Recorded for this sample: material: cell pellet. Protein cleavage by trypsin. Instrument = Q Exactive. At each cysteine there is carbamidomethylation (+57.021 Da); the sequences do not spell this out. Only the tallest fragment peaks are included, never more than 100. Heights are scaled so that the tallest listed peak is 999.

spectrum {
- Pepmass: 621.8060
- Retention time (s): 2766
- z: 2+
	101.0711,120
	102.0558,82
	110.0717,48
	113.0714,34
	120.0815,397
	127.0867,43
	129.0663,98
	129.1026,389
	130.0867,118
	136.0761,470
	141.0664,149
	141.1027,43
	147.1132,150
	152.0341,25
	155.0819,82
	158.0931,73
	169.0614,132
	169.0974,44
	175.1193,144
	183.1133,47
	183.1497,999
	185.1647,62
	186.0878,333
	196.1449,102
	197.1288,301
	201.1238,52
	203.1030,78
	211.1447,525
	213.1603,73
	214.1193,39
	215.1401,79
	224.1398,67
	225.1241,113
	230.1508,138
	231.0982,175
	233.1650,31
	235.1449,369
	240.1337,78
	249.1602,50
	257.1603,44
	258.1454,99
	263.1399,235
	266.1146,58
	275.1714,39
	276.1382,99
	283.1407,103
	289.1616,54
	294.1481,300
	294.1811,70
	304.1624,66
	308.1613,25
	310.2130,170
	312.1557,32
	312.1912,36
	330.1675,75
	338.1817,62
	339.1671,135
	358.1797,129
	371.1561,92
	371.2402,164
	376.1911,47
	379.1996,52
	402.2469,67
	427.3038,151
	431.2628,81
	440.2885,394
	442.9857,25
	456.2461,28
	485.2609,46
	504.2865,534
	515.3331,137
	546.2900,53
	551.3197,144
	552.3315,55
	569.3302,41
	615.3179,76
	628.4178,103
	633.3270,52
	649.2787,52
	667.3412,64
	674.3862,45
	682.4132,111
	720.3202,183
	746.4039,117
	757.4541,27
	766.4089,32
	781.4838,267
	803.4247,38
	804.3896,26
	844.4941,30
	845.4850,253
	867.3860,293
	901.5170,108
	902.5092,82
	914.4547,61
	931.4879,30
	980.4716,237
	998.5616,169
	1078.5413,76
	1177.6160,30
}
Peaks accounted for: E immonium at 102.06, F immonium at 120.08, Y immonium at 136.08, y1-NH3 at 158.09, y1 at 175.12, a2 at 235.14, b2 at 263.14, y2 at 304.16, y5 at 649.28, y6 at 720.32, y7 at 867.39, y8 at 980.47
Peptide call: VYLFASEEER (confidence 0.99)
Mass error: +3.7 ppm; Backbone bonds with an ion: 6 of 9; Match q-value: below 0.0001; From protein: Cytidylate kinase (cmk, A0A0B7GWB0); Location: 104-113; Order not fixed by the main ion series: V1-Y2, S6-E8